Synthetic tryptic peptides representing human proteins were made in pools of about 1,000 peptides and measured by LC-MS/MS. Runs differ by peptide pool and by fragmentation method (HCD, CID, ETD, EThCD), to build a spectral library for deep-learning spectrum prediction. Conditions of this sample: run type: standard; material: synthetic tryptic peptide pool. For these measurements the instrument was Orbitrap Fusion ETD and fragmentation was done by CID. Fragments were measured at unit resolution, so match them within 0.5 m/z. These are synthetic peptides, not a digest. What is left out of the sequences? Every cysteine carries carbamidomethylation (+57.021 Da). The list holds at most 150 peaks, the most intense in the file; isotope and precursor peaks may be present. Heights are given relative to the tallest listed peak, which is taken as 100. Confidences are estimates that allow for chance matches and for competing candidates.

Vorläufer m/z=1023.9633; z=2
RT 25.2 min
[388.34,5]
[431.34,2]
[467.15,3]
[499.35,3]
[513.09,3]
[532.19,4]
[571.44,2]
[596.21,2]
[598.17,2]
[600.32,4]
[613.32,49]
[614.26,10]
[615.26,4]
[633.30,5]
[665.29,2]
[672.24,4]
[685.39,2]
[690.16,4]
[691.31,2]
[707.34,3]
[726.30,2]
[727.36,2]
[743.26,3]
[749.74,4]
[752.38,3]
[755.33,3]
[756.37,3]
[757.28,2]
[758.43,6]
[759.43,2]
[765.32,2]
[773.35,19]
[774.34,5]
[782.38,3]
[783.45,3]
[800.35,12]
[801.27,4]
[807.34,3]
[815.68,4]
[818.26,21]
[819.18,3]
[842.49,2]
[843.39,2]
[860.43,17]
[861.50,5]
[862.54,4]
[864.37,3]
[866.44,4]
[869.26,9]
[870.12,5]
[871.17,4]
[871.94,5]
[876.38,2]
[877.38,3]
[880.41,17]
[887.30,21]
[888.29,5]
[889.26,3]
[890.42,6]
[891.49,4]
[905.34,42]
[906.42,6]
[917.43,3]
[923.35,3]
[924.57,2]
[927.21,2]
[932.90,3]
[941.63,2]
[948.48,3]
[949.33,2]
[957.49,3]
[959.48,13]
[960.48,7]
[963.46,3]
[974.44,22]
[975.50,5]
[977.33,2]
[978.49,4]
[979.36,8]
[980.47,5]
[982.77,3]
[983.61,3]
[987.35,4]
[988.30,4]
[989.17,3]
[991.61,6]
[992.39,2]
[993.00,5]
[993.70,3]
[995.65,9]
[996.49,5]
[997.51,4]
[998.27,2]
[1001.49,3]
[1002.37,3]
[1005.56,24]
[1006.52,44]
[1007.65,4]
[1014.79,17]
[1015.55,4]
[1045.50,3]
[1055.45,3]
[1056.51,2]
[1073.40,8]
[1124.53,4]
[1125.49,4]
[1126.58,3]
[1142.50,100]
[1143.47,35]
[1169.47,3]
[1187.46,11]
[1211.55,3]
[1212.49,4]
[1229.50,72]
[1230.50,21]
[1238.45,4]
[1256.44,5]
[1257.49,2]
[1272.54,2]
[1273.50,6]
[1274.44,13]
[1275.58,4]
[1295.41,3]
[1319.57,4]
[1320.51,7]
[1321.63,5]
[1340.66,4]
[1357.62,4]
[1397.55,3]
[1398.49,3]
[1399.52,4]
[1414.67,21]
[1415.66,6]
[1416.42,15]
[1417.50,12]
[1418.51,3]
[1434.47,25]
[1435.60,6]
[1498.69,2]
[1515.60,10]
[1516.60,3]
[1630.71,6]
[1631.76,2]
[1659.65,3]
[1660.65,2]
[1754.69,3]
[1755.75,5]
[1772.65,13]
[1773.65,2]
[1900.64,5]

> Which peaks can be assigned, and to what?
388.34,y3 +IQK
613.32,y5 +PQ
773.35,y6 +C
860.43,y7 +S
974.44,y8 +N
1045.50,y9 +A
1142.50,y10 +P
1229.50,y11 +S
1357.62,y12 +Q
1414.67,y13 +G
1515.60,y14 +T
1630.71,y15 +D
880.41,y16 2+ +E
532.19,b4
633.30,b5 +T
690.16,b6 +G
818.26,b7 +Q
905.34,b8 +S
1002.37,b9 +P
1073.40,b10 +A
1187.46,b11 +N
1274.44,b12 +S
1434.47,b13 +C
1659.65,b15 +PQ
1772.65,b16 +I
755.33,y6-H2O
843.39,y7-NH3
1124.53,y10-H2O
1125.49,y10-NH3
1211.55,y11-H2O
1212.49,y11-NH3
1397.55,y13-NH3
672.24,b6-H2O
800.35,b7-H2O
887.30,b8-H2O
1055.45,b10-H2O
1169.47,b11-H2O
1256.44,b12-H2O
1416.42,b13-H2O
1754.69,b16-H2O
1755.75,b16-NH3
877.38,a8
1014.79,p-H2O 2+
614.26,y5 iso1
691.31,b6 iso1
774.34,y6 iso1
819.18,b7 iso1
861.50,y7 iso1
906.42,b8 iso1
975.50,y8 iso1
1056.51,b10-H2O iso1
1126.58,y10-NH3 iso1
1143.47,y10 iso1
1230.50,y11 iso1
1275.58,b12 iso1
1398.49,y13-NH3 iso1
1415.66,y13 iso1
1435.60,b13 iso1
1516.60,y14 iso1
1631.76,y15 iso1
1660.65,b15 iso1
1773.65,b16 iso1

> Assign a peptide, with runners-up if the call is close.
TWEDTGQSPANSCPQIQK
Confidence in the match: 99%

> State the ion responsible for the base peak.
The peak at m/z 1142.50 is y10: the last 10 residues (PANSCPQIQK), charge 1+.

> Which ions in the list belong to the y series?
y3, y5, y6, y7, y8, y9, y10, y11, y12, y13, y14, y15 and y16.

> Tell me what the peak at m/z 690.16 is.
At m/z 690.16 the ion is b6, which denotes the first 6 residues (TWEDTG), charge 1+.

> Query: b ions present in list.
b4, b5, b6, b7, b8, b9, b10, b11, b12, b13, b15 and b16.